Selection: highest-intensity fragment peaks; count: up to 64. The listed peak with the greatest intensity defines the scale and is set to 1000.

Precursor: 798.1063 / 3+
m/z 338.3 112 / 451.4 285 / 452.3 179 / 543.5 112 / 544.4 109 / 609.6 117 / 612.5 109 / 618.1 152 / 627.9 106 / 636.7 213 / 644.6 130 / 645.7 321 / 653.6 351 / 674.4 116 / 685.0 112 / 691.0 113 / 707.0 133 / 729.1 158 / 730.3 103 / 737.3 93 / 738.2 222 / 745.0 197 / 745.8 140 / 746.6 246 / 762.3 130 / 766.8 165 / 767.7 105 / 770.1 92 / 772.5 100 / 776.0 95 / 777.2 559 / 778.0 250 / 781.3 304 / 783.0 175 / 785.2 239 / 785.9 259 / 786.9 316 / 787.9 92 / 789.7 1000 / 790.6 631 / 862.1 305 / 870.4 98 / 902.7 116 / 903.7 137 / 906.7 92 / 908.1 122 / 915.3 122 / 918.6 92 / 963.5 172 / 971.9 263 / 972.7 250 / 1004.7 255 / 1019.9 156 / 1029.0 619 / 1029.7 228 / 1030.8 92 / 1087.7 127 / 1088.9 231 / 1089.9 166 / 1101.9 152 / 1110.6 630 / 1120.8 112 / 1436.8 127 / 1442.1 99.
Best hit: K(tmtpro)SNNGTDVNAGQIPQLLYR
Probability correct: 90%
Close rivals: none in contention
Modified residues: a TMTpro tag on K1; Elemental formula: C97[13C]7H171N29[15N]2O33; Theoretical neutral mass: 2391.2831 Da; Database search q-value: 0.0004; Source protein: E3 ubiquitin-protein ligase MYCBP2 (MYCBP2, O75592); Residues: 1367-1385; Organism: Homo sapiens
Fragment ions: y2 338.3 | y3 451.4 | b9²⁺ 618.1 | b10-H2O²⁺ 644.6 | b10²⁺ 653.6 | y5-H2O 674.4 | y6-NH3 772.5 | y6 789.7 | y6+i 790.6 | y7 902.7 | b15²⁺ 915.3 | y9 1087.7 | b8 1120.8

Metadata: Species: Homo sapiens. Sample conditions: strain: Ramos; material: cells. enzyme=trypsin. Fragmentation = CID. Low-resolution MS/MS; allow 0.5 m/z on fragment masses.